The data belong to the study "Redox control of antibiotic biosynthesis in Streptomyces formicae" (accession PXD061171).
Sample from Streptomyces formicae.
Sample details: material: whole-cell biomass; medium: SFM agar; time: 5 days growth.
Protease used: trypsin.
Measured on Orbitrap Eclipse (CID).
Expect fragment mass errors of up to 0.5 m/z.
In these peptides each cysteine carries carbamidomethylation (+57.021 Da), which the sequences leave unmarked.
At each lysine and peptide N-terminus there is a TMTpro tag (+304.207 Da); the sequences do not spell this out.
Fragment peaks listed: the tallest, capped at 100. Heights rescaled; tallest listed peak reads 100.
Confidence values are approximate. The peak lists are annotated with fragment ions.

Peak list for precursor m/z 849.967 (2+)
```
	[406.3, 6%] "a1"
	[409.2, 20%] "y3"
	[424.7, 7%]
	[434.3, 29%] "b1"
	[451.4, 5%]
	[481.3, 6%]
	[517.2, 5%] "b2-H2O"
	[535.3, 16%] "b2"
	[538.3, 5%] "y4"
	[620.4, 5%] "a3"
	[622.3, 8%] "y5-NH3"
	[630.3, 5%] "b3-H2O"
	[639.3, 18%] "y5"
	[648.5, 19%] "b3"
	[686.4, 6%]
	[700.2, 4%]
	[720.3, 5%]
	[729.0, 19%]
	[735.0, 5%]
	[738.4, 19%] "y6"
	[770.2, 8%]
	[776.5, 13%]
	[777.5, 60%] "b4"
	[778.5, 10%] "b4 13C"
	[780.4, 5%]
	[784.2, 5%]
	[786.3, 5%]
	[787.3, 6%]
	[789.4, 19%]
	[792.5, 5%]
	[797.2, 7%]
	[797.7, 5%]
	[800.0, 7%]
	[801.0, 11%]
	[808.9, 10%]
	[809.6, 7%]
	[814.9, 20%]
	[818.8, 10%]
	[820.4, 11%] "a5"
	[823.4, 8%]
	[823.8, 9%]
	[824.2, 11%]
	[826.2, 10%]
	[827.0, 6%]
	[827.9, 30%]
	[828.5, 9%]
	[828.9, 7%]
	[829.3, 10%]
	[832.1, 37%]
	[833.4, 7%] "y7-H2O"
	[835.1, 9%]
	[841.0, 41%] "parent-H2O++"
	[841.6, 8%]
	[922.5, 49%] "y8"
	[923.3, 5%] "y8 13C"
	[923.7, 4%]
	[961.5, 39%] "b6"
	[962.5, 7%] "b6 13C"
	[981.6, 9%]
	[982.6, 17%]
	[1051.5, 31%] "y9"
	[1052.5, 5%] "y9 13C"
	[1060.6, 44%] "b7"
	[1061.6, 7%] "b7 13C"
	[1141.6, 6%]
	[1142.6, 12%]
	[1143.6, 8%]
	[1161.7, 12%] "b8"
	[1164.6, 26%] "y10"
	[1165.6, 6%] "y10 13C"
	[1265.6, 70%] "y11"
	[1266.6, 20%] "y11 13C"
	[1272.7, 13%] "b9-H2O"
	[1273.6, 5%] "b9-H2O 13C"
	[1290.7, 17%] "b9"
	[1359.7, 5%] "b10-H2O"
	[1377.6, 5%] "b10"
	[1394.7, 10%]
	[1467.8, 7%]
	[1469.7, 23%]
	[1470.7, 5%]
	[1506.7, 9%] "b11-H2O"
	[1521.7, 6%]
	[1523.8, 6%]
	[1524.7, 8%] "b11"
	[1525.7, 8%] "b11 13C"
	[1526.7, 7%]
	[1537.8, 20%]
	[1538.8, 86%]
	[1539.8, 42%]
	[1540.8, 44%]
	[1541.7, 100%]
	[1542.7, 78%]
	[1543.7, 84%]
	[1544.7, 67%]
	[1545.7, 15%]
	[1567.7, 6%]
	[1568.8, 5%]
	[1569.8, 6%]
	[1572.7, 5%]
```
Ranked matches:
1. ETLEALVTESFR: 0.95
Modifications: only the fixed ones
Elemental formula: C69[13C]7H124N16[15N]2O25
Theoretical neutral mass: 1697.9161 Da
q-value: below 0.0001
Residues the ladder does not order: A5-L6